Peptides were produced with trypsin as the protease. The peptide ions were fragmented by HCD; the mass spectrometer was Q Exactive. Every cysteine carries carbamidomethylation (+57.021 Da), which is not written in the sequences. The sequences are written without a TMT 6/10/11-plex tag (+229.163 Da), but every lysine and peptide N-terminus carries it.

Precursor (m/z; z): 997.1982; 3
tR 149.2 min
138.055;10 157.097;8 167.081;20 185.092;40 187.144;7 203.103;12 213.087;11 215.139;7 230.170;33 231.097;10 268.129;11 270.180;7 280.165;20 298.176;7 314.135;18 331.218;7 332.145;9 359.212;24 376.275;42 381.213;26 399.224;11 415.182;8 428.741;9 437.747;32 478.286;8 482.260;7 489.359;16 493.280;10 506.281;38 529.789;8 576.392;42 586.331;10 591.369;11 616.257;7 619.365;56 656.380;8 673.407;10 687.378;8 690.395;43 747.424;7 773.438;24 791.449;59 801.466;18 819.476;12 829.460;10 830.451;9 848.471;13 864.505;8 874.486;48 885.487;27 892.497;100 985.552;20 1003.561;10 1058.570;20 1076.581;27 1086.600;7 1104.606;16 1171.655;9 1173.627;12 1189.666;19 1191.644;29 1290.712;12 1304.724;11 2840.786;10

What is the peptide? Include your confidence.
EFIATTPSITTETISTTM[Oxidation]ENSLK - 0.99

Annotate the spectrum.
157.097 is int(PS-CO); 167.081 is int(PS-H2O); 185.092 is int(PS); 187.144 is int(IT-CO); 203.103 is int(TT); 213.087 is int(TE-H2O); 215.139 is int(IT); 230.170 is tag ion; 231.097 is int(TE); 280.165 is int(PSI-H2O); 298.176 is int(PSI); 314.135 is int(TTE-H2O); 331.218 is a1; 332.145 is int(TTE); 359.212 is b1; 376.275 is y1; 399.224 is int(TPSI); 478.286 is a2; 489.359 is y2; 506.281 is b2; 576.392 is y3; 591.369 is a3; 619.365 is b3; 673.407 is y4-NH3; 690.395 is b4; 773.438 is b5-H2O; 791.449 is b5; 801.466 is y5-H2O; 819.476 is y5; 864.505 is a6; 874.486 is b6-H2O; 892.497 is b6; 1003.561 is y7-CH4SO; 1058.570 is b8-H2O; 1076.581 is b8; 1104.606 is y8-CH4SO; 1171.655 is b9-H2O; 1189.666 is b9; 1191.644 is y9-CH4SO; 1290.712 is b10; 1304.724 is y10-CH4SO

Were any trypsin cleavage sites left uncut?
No site was missed.

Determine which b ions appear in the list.
b1, b2, b3, b4, b5, b6, b8, b9 and b10.